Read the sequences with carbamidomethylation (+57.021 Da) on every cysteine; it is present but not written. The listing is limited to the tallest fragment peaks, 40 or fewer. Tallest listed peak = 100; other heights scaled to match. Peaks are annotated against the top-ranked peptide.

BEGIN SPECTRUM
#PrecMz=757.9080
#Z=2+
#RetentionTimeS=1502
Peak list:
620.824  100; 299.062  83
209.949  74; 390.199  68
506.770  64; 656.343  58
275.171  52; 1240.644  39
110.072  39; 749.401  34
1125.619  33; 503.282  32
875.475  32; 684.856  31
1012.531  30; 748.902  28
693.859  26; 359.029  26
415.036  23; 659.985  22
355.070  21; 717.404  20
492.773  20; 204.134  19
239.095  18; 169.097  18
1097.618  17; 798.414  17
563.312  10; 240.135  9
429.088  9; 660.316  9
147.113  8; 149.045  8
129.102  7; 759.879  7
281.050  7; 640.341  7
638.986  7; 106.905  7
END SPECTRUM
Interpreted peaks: Imm-H 110.072 | y1-H2O 129.102 | y1 147.113 | y2 204.134 | y3 275.171 | y4 390.199 | y5 503.282 | b9^2 506.770 | b10^2 563.312 | b11^2 620.824 | y6 640.341 | b12^2 656.343 | b13^2 684.856 | b6 717.404 | prec-H2O^2 748.902 | prec-NH3^2 749.401 | y8 798.414 | b8 875.475 | b9 1012.531 | a10 1097.618 | b10 1125.619 | b11 1240.644
Top candidate: YRNIGISAHIDAGK (99%)
Mods: none
Monoisotopic mass: 1513.8001 Da
Mass error: +0.9 ppm
Intensity explained: 66%
Bond coverage: 7 of 13
Organism: Cupriavidus necator
Observed mass: 1513.801 Da
Stretches of unproven order: Y1-I6, S7-A8

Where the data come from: The origin of the sample is Cupriavidus necator H16. Conditions of this sample: strain: H16 (DSM 428); genome: GCA_000009285.2; material: whole cells; setting: chemostat steady state; medium: minimal medium, ammonium limitation (fructose carbon source); dilution rate: 0.20 per hour. Protein cleavage by trypsin. Data were collected with HCD fragmentation on Q Exactive HF.